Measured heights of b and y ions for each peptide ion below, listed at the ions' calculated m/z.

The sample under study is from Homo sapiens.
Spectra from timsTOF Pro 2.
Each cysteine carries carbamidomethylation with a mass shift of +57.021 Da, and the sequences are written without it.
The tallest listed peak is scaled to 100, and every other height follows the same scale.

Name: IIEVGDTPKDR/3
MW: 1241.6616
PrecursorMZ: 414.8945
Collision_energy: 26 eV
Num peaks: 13
290.146 47 y2+
308.674 24 y5++
394.698 43 y7++
418.241 43 y3+
444.233 43 y8++
508.754 17 y9++
515.294 87 y4+
616.341 100 y5+
627.335 15 b6+
731.368 56 y6+
788.390 29 y7+
887.458 8 y8+
1016.501 35 y9+

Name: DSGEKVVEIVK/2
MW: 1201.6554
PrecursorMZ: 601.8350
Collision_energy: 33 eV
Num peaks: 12
246.181 83 y2+
389.130 42 b4+
488.308 19 y4+
517.225 20 b5+
587.376 37 y5+
616.294 58 b6+
686.445 100 y6+
715.362 28 b7+
814.540 39 y7+
844.405 9 b8+
957.489 57 b9+
1000.604 35 y9+

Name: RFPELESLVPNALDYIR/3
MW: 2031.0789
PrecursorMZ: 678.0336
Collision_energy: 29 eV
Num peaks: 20
288.203 34 y2+
304.177 70 b2+
386.703 30 b6++
430.219 81 b7++
451.266 21 y3+
481.259 100 y8++
486.761 62 b8++
530.272 44 b4+
530.793 16 y9++
566.293 52 y4+
643.356 51 b5+
679.377 27 y5+
750.414 31 y6+
772.399 27 b6+
859.431 76 b7+
864.457 9 y7+
961.510 62 y8+
972.515 67 b8+
1060.579 40 y9+
1071.583 48 b9+